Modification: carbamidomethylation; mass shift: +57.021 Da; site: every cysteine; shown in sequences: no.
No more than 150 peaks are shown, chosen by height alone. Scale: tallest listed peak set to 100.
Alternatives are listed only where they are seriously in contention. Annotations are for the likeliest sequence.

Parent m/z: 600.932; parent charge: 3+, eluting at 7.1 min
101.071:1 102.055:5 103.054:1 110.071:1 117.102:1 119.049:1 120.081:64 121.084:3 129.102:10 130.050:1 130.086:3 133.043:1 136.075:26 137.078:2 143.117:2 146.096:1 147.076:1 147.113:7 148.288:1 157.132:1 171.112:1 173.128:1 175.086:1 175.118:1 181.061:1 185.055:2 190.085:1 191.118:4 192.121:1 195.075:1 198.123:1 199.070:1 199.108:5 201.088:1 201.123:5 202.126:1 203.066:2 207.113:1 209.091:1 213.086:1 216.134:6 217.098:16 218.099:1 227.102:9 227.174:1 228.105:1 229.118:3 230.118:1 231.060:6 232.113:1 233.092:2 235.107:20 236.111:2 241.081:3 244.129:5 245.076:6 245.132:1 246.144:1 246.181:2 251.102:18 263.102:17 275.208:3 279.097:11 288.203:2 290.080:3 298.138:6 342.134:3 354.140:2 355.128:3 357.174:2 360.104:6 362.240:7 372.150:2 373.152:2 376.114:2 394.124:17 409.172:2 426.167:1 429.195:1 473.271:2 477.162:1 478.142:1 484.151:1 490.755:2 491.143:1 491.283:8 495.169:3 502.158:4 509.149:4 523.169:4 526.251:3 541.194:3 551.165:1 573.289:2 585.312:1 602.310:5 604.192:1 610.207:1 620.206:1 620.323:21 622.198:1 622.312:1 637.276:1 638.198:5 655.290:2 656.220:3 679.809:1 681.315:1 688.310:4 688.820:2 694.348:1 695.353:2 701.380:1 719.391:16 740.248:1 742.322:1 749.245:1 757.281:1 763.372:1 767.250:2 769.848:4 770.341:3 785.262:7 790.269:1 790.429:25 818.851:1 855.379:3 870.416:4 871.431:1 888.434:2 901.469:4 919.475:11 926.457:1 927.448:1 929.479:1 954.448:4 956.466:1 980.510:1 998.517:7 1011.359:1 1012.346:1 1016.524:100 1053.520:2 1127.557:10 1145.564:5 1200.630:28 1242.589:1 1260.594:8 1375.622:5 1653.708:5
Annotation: 147.113 y1 | 275.208 y2 | 362.240 y3 | 491.283 y4 | 246.144 y4 2+ | 620.323 y5 | 719.391 y6 | 790.429 y7 | 919.475 y8 | 1016.524 y9 | 1145.564 y10 | 573.289 y10 2+ | 1260.594 y11 | 1375.622 y12 | 688.310 y12 2+ | 769.848 y13 2+ | 1653.708 y14 | 263.102 b2 | 426.167 b3 | 541.194 b4 | 656.220 b5 | 785.262 b6 | 1011.359 b8 | 129.102 y1-H2O | 130.086 y1-NH3 | 473.271 y4-H2O | 701.380 y6-H2O | 901.469 y8-H2O | 998.517 y9-H2O | 1127.557 y10-H2O | 1242.589 y11-H2O | 679.809 y12-NH3 2+ | 767.250 b6-H2O | 235.107 a2 | 143.117 internal AV-CO | 171.112 internal AV | 198.123 internal SK-H2O | 199.108 internal EP-CO | 201.088 internal EA | 201.123 internal VE-CO | 203.066 internal DD-CO | 209.091 internal EP-H2O | 216.134 internal SK | 227.102 internal EP | 229.118 internal VE | 231.060 internal DD | 245.076 internal DE | 251.102 internal DY-CO | 279.097 internal DY | 298.138 internal PEA | 360.104 internal DDE | 394.124 internal DYD | 429.195 internal EAVE | 509.149 internal DYDD | 523.169 internal YDDE | 526.251 internal PEAVE | 655.290 internal PEAVEE | 102.055 E immonium | 120.081 F immonium | 136.075 Y immonium | 121.084 F immonium isotope | 137.078 Y immonium isotope | 202.126 internal VE-CO isotope | 228.105 internal EP isotope | 236.111 a2 isotope
Candidates, best first: {"FDYDDEPEAVEESKK": "high, 99%"}
Modified residues: none; Molecular formula: C78H113N17O32; Share of listed intensity explained: 76%; Bonds covered: 14 of 14; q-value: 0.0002; Neutral mass: 1799.774 Da

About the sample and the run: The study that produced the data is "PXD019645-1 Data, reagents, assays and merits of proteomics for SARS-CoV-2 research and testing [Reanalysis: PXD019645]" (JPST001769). Proteolysis was carried out with trypsin. Recorded on Orbitrap Fusion Lumos.